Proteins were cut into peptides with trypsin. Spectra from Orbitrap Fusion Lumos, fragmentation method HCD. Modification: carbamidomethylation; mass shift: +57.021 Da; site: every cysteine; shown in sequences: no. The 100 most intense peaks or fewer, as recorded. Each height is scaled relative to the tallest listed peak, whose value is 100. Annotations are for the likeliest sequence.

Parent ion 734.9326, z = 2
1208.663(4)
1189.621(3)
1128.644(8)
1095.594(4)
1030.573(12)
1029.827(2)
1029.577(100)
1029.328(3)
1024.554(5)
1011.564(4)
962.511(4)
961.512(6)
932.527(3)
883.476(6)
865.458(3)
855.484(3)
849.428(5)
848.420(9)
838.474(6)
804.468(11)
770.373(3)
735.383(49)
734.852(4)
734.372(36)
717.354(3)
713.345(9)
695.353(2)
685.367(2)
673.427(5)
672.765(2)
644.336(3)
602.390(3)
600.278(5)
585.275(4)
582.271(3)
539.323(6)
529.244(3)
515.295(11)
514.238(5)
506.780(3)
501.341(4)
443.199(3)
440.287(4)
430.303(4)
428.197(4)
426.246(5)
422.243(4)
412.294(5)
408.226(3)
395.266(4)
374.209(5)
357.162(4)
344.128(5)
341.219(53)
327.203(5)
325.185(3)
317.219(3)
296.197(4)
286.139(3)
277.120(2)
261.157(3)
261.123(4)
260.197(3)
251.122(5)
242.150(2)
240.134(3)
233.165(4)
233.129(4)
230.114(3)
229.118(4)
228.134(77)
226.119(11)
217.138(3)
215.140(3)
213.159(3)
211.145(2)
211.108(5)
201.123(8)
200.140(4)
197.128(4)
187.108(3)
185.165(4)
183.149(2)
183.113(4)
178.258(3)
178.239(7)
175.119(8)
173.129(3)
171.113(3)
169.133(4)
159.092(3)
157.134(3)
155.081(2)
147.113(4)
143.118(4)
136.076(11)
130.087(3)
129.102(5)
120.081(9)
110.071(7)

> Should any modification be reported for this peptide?
None to report.

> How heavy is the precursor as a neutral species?
M = (m/z − 1.00728) × 2 = 1467.851 Da.

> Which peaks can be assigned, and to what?
147.113 → y1
260.197 → y2
317.219 → y3
430.303 → y4
501.341 → y5
602.390 → y6
673.427 → y7
804.468 → y8
932.527 → y9
1029.577 → y10
515.295 → y10(2+)
1128.644 → y11
228.134 → b2
341.219 → b3
440.287 → b4
129.102 → y1-H2O
130.087 → y1-NH3
412.294 → y4-H2O
1011.564 → y10-H2O
506.780 → y10-NH3(2+)
211.108 → b2-NH3
200.140 → a2
143.118 → int LG-CO
169.133 → int VP-CO
171.113 → int LG
185.165 → int LV-CO
197.128 → int VP
213.159 → int LV
226.119 → int PQ
242.150 → int ALG
325.185 → int VPQ
327.203 → int NLV
357.162 → int PQM
428.197 → int PQMA
529.244 → int PQMAT
600.278 → int PQMATA
1030.573 → y10+i

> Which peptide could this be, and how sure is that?
LNLVPQMATALGLK
Conf.: very strong

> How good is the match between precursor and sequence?
The mass error is +1.6 ppm, as the calculated m/z is 734.9314.

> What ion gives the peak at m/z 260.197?
The ion y2 gives the peak at m/z 260.197; it corresponds to the last 2 residues (LK), charge 1+.